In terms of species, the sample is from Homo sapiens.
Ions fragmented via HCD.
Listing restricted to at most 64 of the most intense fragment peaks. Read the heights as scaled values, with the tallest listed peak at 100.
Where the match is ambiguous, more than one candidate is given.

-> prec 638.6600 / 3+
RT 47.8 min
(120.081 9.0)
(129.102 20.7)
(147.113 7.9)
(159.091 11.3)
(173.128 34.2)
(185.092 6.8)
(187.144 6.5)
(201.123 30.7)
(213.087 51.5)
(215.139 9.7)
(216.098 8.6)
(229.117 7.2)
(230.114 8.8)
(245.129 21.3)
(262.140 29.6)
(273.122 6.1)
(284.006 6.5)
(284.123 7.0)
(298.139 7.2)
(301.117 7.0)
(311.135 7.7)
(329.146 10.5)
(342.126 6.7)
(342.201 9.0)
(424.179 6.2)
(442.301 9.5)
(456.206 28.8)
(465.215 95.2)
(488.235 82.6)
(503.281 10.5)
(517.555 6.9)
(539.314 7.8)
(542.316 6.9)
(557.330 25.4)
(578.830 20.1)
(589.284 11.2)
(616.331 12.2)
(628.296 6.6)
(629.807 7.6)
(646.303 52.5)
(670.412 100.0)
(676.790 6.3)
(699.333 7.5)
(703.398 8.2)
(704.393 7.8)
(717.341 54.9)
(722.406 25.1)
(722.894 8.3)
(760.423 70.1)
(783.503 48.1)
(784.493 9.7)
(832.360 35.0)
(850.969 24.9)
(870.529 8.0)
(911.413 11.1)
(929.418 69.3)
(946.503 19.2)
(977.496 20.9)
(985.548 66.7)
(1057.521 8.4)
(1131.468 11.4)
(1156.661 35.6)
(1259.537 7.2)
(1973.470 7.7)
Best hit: KSLLDIISDPDAGTPEDK [confident]
Molecular formula: C82H136N20O32 | Monoisotopic mass: 1912.9630 Da | Mass error: -2.5 ppm | Share of listed intensity explained: 68% | Source protein: Sec1 family domain-containing protein 1 (SCFD1, Q8WVM8) | Residues: 436-453 | Taxon: Homo sapiens | Observed mass: 1912.958 Da | Order taken from the database: K1-L4, P15-E16
Interpreted peaks:
mz,ion
129.102,y1-H2O
147.113,y1
173.128,int SL-CO
185.092,int DP-CO
201.123,int SL
213.087,int DP
229.117,int LD
230.114,int AGT
262.140,y2
284.123,int PDA
342.201,int LLD
442.301,b4
456.206,y9-H2O^2
465.215,y9^2
488.235,y4
539.314,b5-H2O
557.330,b5
589.284,y5
628.296,y6-H2O
646.303,y6
670.412,b6
699.333,y7-H2O
717.341,y7
783.503,b7
832.360,y8
870.529,b8
911.413,y9-H2O
929.418,y9
985.548,b9
1131.468,y11